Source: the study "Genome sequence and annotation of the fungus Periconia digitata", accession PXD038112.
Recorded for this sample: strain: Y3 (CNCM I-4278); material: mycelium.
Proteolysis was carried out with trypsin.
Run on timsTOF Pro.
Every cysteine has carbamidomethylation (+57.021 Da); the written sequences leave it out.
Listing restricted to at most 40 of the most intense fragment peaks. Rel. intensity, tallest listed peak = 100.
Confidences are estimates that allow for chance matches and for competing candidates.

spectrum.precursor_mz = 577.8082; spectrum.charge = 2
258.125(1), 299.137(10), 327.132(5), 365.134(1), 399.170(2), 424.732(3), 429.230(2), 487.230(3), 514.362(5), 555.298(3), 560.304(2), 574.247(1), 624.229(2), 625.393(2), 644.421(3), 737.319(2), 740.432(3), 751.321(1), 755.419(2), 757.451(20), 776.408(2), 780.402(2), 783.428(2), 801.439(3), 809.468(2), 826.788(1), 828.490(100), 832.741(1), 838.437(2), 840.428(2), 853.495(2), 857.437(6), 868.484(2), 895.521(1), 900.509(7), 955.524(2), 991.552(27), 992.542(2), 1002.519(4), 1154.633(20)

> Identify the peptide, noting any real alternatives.
YYANELLLR [very high, 99%]

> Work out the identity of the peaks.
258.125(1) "?", 299.137(10) "a2", 327.132(5) "b2", 365.134(1) "?", 399.170(2) "?", 424.732(3) "?", 429.230(2) "?", 487.230(3) "?", 514.362(5) "?", 555.298(3) "?", 560.304(2) "?", 574.247(1) "?", 624.229(2) "b5-NH3", 625.393(2) "y5-H2O", 644.421(3) "?", 737.319(2) "?", 740.432(3) "y6-NH3", 751.321(1) "?", 755.419(2) "?", 757.451(20) "y6", 776.408(2) "?", 780.402(2) "?", 783.428(2) "?", 801.439(3) "?", 809.468(2) "?", 826.788(1) "?", 828.490(100) "y7", 832.741(1) "?", 838.437(2) "?", 840.428(2) "?", 853.495(2) "?", 857.437(6) "?", 868.484(2) "?", 895.521(1) "?", 900.509(7) "?", 955.524(2) "?", 991.552(27) "y8", 992.542(2) "?", 1002.519(4) "?", 1154.633(20) "?"

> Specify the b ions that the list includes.
b2.

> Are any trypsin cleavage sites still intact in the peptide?
No site was missed.